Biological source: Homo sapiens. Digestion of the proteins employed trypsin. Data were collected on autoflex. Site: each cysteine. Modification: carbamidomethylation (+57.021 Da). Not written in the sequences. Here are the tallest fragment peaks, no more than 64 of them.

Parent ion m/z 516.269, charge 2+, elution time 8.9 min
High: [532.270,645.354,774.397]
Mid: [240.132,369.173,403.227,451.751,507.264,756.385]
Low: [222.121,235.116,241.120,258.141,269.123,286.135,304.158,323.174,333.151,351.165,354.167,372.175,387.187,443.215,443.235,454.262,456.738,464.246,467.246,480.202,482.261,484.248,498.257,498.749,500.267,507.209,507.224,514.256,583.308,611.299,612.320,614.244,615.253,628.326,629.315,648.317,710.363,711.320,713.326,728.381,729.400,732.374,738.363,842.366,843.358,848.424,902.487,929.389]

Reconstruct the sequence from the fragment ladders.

The neutral mass is 1030.523 Da for the 2+ precursor at m/z 516.269.

From the C-terminus, the y series, with water plus one proton (19.018) as its origin:
y2 304.158: +285.140 = a gap, perhaps E + R, or V + W
y3 403.227: +99.069 = V
y4 532.270: +129.043 = E
y5 645.354: +113.084 = L/I
y6 774.397: +129.043 = E
y7 902.487: +128.090 = K
The whole peptide (MH+) lies 129.04 above the last y ion, matching E

b ladder, read from the N-terminal end, beginning with a proton (1.007):
b2 258.141: +257.134 = a gap, perhaps A + W, or E + K, or R + T
b3 387.187: +129.046 = E
b4 500.267: +113.080 = L/I
b5 629.315: +129.048 = E
b6 728.381: +99.066 = V
Delta mass, final b ion to full peptide (MH+ minus water): 285.14 = a gap, perhaps E + R, or V + W

Putting the steps together: EKELEV(285.140 Da). This is not a full sequence. Read L as L or I.

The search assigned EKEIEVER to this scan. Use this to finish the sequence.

ER weighs 285.144, for the gap of 285.140.
Peptide mass: 1030.529 Da (calculated).

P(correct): 99%
Fragment assignments: b2-H2O (240.132), b2-NH3 (241.120), b2 (258.141), y2 (304.158), int(EIE-H2O) (354.167), b3-H2O (369.173), int(EIE) (372.175), b3 (387.187), y3 (403.227), y7-NH3^2 (443.235), y7^2 (451.751), b4-H2O (482.261), b4 (500.267), parent-H2O^2 (507.264), y4-H2O (514.256), y4 (532.270), b5-H2O (611.299), y5-NH3 (628.326), b5 (629.315), y5 (645.354), b6-H2O (710.363), b6 (728.381), y6-H2O (756.385), y6 (774.397), y7 (902.487)